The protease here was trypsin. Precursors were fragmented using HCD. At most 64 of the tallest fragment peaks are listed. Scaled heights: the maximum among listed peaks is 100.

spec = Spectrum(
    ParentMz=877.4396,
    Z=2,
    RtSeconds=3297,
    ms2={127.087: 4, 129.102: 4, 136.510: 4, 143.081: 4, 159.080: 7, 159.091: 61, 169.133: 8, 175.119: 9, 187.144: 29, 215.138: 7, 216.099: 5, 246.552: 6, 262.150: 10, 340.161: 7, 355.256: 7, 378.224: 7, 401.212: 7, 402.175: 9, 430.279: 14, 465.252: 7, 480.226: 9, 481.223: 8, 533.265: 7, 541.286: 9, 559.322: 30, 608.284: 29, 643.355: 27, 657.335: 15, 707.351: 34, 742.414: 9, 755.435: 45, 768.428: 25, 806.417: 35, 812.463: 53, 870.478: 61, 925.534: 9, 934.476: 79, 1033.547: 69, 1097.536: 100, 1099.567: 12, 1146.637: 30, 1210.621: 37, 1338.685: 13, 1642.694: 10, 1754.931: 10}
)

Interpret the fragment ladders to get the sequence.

Neutral mass 1752.865 Da (precursor m/z 877.4396, 2+).

The y series goes from the C-terminus, and its starting value is water plus a proton (19.018):
y1 175.119: +156.101 = R
y2 262.150: +87.031 = S
y4 480.226: +218.076 = a gap (could be A + M(+15.99), or M + S, in either order)
y5 608.284: +128.058 = Q
y6 707.351: +99.067 = V
y7 806.417: +99.066 = V
y(n) 934.476: +128.059 = a gap (could be Q, or A + G, in either order)
y(n) 1097.536: +163.060 = Y
y(n) 1210.621: +113.085 = L/I
y(n) 1338.685: +128.064 = Q
How far from the last y ion to MH+? 415.19 = residues left unassigned

Reading the b ions from the N-terminus, with a proton (1.007) as the start:
b2 143.081: +142.074 = tentatively A + A
b(n) 657.335: +514.254 = residues left unassigned

Joining the ladders at b 143.081 and y 1338.685: 273.11 = a gap (could be C(+57.02) + L/I, or S + W, in either order)

These steps get as far as {142.074}{273.11}QLY{128.059}VVQ{218.076}SR, leaving the gaps open. Read L as L or I.

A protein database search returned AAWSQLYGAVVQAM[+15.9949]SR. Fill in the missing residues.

AA accounts for the 142.074 gap (calc. 142.074).
WS accounts for the 273.11 gap (calc. 273.111).
GA accounts for the 128.059 gap (calc. 128.059).
AM[+15.9949] accounts for the 218.076 gap (calc. 218.073).
Total: 1752.862 Da calculated, 1752.865 Da from the precursor.

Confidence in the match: confident
Fragment matches:
143.081	b2
159.091	Imm-W
175.119	y1
216.099	internal-SQ
262.150	y2
402.175	internal-WSQ
480.226	y4
608.284	y5
643.355	y6-CH4SO
657.335	b6
707.351	y6
806.417	y7
870.478	y9-CH4SO
934.476	y9
1033.547	y10-CH4SO
1097.536	y10
1210.621	y11
1338.685	y12